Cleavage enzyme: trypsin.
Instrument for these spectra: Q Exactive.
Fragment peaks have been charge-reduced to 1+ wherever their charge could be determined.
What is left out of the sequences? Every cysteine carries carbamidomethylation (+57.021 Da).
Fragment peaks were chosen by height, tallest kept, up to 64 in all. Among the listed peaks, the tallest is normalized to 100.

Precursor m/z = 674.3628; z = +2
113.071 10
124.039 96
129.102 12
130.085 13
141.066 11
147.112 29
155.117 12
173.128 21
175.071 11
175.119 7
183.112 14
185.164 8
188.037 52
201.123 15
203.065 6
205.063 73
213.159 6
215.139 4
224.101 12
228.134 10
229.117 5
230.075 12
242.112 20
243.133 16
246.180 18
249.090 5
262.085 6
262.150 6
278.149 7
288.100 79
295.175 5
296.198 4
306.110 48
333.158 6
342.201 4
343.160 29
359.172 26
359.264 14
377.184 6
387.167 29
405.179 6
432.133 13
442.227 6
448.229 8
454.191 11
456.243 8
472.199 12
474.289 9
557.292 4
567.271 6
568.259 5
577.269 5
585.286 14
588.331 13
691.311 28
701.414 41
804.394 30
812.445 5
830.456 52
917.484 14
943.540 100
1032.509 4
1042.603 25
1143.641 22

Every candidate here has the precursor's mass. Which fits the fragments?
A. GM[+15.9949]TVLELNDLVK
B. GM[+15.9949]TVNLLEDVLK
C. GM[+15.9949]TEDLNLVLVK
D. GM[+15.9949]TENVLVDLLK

It is A, GM[+15.9949]TVLELNDLVK. Ion types: b and y; matched: 12 for A, 9 for B, 7 for C and 5 for D.

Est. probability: 0.99
Peak labels: [(147.112, "y1"), (246.180, "y2"), (359.264, "y3"), (474.289, "y4"), (588.331, "y5"), (701.414, "y6"), (830.456, "y7"), (943.540, "y8"), (1042.603, "y9"), (205.063, "b2"), (306.110, "b3"), (405.179, "b4"), (129.102, "y1-H2O"), (130.085, "y1-NH3"), (812.445, "y7-H2O"), (141.066, "b2-CH4SO"), (242.112, "b3-CH4SO"), (288.100, "b3-H2O"), (387.167, "b4-H2O"), (377.184, "a4"), (173.128, "internal TV-CO"), (183.112, "internal TV-H2O"), (185.164, "internal VL-CO"), (201.123, "internal TV"), (213.159, "internal VL"), (215.139, "internal LE-CO"), (228.134, "internal LN"), (229.117, "internal DL"), (230.075, "internal ND"), (243.133, "internal LE"), (249.090, "internal M[+15.9949]T"), (342.201, "internal VLE"), (343.160, "internal LND"), (442.227, "internal NDLV"), (456.243, "internal LNDL"), (472.199, "internal ELND")]